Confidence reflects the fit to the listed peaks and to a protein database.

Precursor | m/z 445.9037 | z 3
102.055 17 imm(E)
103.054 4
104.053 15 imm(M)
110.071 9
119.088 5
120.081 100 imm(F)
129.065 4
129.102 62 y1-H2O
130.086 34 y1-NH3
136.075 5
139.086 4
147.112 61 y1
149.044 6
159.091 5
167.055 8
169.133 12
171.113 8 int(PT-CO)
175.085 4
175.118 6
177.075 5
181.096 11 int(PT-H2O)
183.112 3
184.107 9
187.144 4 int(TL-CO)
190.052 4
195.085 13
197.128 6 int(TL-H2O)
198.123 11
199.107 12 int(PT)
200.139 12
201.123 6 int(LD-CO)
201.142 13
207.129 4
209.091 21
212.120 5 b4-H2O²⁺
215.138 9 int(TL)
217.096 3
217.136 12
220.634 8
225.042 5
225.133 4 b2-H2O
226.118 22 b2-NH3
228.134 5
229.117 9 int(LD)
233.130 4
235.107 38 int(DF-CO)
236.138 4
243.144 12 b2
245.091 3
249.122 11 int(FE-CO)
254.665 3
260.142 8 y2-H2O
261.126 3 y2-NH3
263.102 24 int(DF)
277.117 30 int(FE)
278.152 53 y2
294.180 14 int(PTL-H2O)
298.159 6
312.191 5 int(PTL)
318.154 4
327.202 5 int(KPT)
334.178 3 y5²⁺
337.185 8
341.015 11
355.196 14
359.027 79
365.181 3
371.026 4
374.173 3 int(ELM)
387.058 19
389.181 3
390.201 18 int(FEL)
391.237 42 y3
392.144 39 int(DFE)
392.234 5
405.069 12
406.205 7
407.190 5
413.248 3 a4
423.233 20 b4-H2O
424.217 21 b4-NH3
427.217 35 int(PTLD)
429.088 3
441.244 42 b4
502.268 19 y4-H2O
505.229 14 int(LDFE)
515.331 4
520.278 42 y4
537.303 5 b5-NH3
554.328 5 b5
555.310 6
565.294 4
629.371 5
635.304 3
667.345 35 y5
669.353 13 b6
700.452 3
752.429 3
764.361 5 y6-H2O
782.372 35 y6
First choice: NKPTLDFELMK (99%)
Formula: C60H98N14O18S
Calculated mass: 1334.6904 Da
Precursor mass error: -0.9 ppm
Backbone bonds with an ion: 8 of 10
Protein's organism: Dengue virus
Neutral mass: 1334.689 Da

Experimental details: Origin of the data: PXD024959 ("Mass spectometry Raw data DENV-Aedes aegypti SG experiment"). The study covers Aedes aegypti and Dengue virus. Enzymatic digestion was performed using trypsin.